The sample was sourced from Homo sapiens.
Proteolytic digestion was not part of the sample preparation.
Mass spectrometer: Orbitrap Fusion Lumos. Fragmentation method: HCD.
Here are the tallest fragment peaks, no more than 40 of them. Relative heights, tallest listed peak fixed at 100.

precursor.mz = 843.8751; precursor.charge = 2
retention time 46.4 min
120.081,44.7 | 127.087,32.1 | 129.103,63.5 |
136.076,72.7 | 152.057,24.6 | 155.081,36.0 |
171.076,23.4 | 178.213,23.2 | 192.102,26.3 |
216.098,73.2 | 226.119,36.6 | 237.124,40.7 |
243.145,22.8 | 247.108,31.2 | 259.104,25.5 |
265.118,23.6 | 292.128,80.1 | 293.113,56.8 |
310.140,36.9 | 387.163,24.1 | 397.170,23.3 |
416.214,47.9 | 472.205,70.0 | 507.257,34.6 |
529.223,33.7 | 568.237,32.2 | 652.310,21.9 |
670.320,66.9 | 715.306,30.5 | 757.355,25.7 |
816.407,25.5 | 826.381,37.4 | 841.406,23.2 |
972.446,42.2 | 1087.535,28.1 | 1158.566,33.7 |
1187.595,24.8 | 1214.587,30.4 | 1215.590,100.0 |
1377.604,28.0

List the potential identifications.
YTNKYSSQFGGGSQY
Reliability: secure, 99%

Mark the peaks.
310.140 -> y2+, 397.170 -> y3+, 568.237 -> y6+, 715.306 -> y7+, 265.118 -> b2+, 507.257 -> b4+, 670.320 -> b5+, 757.355 -> b6+, 972.446 -> b8+, 1377.604 -> b13+, 292.128 -> y2-H2O+, 293.113 -> y2-NH3+, 247.108 -> b2-H2O+, 652.310 -> b5-H2O+, 826.381 -> b7-H2O+, 237.124 -> a2+, 216.098 -> internal TN, 243.145 -> internal NK, 259.104 -> internal GGGS, 120.081 -> imm F, 136.076 -> imm Y

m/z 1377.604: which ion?
The peak at m/z 1377.604 is b13+: the first 13 residues (YTNKYSSQFGGGS), charge 1+.

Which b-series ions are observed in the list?
b2, b4, b5, b6, b8 and b13.

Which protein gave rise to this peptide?
Eukaryotic translation initiation factor 3 subunit D (EIF3D, O15371), residues 55 to 69.